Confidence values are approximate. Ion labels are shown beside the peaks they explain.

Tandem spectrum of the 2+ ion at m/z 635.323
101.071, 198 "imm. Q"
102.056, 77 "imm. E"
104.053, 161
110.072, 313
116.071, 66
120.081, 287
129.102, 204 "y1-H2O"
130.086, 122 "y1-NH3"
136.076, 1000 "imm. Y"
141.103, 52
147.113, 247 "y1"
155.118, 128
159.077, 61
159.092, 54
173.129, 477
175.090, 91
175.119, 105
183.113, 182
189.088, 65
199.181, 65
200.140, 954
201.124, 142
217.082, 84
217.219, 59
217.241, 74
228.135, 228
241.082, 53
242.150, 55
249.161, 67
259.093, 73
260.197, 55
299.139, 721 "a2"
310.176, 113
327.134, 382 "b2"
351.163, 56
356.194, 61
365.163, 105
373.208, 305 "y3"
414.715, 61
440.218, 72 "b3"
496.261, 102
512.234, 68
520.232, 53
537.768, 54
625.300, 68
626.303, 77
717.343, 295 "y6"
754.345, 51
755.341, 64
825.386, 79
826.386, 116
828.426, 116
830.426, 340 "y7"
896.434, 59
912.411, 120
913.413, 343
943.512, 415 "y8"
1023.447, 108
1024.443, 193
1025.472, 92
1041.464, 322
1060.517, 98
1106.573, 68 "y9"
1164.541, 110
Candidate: YYLLSQEPEK - confident, 99%
PTMs: none
Intensity explained: 40%
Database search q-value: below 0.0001
Protein's organism: Homo sapiens
Precursor neutral mass: 1268.631 Da
Stretches of unproven order: S5-E7, P8-E9
Likely interfering peptide: NLQSAEEWYK/2 at m/z 634.30, with b2 228.135, y2 310.176, b3 356.194, y4 625.300, y5 754.345, y7 912.411

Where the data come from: The biological source of the sample is Homo sapiens. Sample details: material: brain tissue; clinical group: idiopathic Parkinson's disease. Proteins were subjected to digestion with trypsin. These are HCD spectra acquired on Q Exactive HF.